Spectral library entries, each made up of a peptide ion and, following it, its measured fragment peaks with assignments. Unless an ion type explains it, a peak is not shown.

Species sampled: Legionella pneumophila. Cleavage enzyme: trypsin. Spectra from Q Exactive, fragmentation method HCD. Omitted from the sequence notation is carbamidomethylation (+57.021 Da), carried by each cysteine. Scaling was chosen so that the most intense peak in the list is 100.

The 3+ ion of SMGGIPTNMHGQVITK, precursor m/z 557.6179
101.071	5	imm Q
104.053	8	imm M
110.072	11	imm H
129.102	25	y1-H2O
130.087	11	y1-NH3
147.113	26	y1
191.085	100	a2
219.080	29	b2
228.134	5	int GGI
230.150	8	y2-H2O
246.090	6	int MGG
248.161	31	y2
276.101	3	b3
285.156	3	int GQV
295.140	3	int PTN-H2O
313.151	11	int PTN
325.187	2	int GGIP
333.122	6	b4
361.244	7	y3
418.212	10	a5
444.190	3	int PTNM
446.206	3	b5
581.251	3	int PTNMH
613.322	63	y11^2+
645.394	17	y6
726.886	9	y14^2+
782.452	18	y7
913.492	3	y8
1027.537	9	y9
1225.638	20	y11
Assignment confidence: high

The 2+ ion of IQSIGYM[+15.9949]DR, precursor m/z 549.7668
101.071	4	imm Q
136.076	5	imm Y
158.092	4	y1-NH3
173.129	3	int SI-CO
175.119	21	y1
188.103	1	int QS-CO
198.088	4	int QS-H2O
201.124	2	int SI
214.155	4	a2
216.098	5	int QS
225.123	29	b2-NH3
242.150	50	b2
290.146	2	y2
311.171	20	b3-H2O
312.156	4	b3-NH3
329.136	1	y5^2+
329.182	13	b3
437.182	7	y3
484.218	8	y8-H2O^2+
536.247	2	y4-CH4SO
593.268	25	y5-CH4SO
600.245	7	y4
657.267	45	y5
706.352	10	y6-CH4SO
770.351	17	y6
793.384	100	y7-CH4SO
839.373	3	y7-H2O
857.383	85	y7
921.444	4	y8-CH4SO
967.432	1	y8-H2O
968.415	8	y8-NH3
985.442	7	y8
Assignment confidence: high

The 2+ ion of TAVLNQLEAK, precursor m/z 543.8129
101.071	12	imm Q
102.055	4	imm E
129.102	25	y1-H2O
130.086	6	y1-NH3
145.097	81	a2
147.113	10	y1
173.092	100	b2
200.139	6	y2-H2O
201.123	6	y2-NH3
218.150	14	y2
272.160	33	b3
327.203	4	int VLN
329.182	8	y3-H2O
347.192	8	y3
356.192	9	int LNQ
455.262	4	int VLNQ
460.277	14	y4
469.277	2	int LNQL
485.236	5	int NQLE
570.325	2	y5-H2O
571.309	2	y5-NH3
588.336	11	y5
685.352	6	y6-NH3
702.378	57	y6
815.462	73	y7
914.531	43	y8
985.569	4	y9
Assignment confidence: high

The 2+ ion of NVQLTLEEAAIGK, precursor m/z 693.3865
101.071	33	imm Q
102.055	5	imm E
129.102	13	y1-H2O
130.087	4	y1-NH3
147.113	7	y1
186.124	100	a2
187.108	9	y2-NH3
204.134	30	y2
214.119	45	b2
242.150	13	int AIG
317.219	12	y3
325.151	4	b3-NH3
342.177	43	b3
388.256	12	y4
455.262	7	b4
459.293	10	y5
538.299	4	b5-H2O
577.824	8	y11-H2O^2+
588.336	11	y6
717.378	22	y7
830.463	16	y8
931.510	43	y9
1044.594	32	y10
1155.625	8	y11-NH3
1172.653	15	y11
Assignment confidence: high

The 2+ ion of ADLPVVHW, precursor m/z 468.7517
110.072	35	imm H
159.077	17	a2
159.092	10	imm W
187.071	38	b2
205.097	12	y1
296.197	10	int PVV
300.155	7	b3
319.177	51	y5^2+
324.145	13	y2-H2O
336.203	7	int VVH
342.156	92	y2
375.718	4	y6^2+
433.256	42	int PVVH
441.225	27	y3
540.293	19	y4
637.346	100	y5
750.431	6	y6
Assignment confidence: high